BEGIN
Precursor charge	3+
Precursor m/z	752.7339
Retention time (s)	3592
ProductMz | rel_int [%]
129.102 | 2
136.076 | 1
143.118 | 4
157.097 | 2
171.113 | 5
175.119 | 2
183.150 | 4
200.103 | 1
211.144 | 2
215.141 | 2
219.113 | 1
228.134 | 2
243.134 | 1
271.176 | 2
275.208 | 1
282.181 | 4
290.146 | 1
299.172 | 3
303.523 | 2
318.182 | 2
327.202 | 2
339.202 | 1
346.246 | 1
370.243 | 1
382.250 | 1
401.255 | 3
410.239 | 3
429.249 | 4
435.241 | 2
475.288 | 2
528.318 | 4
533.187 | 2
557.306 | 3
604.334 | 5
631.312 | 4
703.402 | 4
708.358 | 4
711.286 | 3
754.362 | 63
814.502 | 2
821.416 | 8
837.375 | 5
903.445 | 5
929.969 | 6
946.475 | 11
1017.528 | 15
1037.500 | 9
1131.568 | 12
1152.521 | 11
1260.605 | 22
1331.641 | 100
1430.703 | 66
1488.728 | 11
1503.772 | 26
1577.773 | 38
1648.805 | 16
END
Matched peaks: 275.208 (y2 +KK), 346.246 (y3 +A), 475.288 (y4 +E), 604.334 (y5 +E), 703.402 (y6 +V), 946.475 (y8 +NE), 1017.528 (y9 +A), 1131.568 (y10 +N), 1260.605 (y11 +E), 1331.641 (y12 +A), 1430.703 (y13 +V), 1577.773 (y14 +F), 1648.805 (y15 +A), 929.969 (y17(2+) +PI), 171.113 (b2 +AV), 327.202 (b4 +VG), 129.102 (y1-H2O), 143.118 (a2), 157.097 (int VG), 183.150 (int PI-CO), 211.144 (int PI), 219.113 (int AF), 228.134 (int VGA), 282.181 (int API), 318.182 (int AFV), 339.202 (int GAPI), 429.249 (int PIAF), 528.318 (int PIAFV)
Top hit: AVVGAPIAFVAENANEVEEAKK
Probability correct: 0.99
Could also be: n/a
PTMs: none | Chemical formula: C100H162N26O33 | Mass error: +0.0 ppm | Bonds covered: 16 of 21 | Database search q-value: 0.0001 | From protein: Dihydrolipoamide acetyltransferase component of pyruvate dehydrogenase complex (CHLRE_03g158900v5, A0A2K3DW88) | Location: 99-120 | Residues the ladder does not order: A1-V2, V3-G4, P6-I7, N15-E16

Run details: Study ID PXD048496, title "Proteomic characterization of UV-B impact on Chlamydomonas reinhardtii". The sample comes from Chlamydomonas reinhardtii. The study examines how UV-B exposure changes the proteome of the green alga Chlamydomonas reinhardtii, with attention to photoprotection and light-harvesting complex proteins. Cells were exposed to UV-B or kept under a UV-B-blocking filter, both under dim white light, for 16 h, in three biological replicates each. Sample conditions: material: cells, membrane-enriched pellet; treatment: control (UV-B blocked); time: 16 h; medium: High Salt Medium. Proteins were subjected to digestion with trypsin. Data were collected on Q Exactive HF.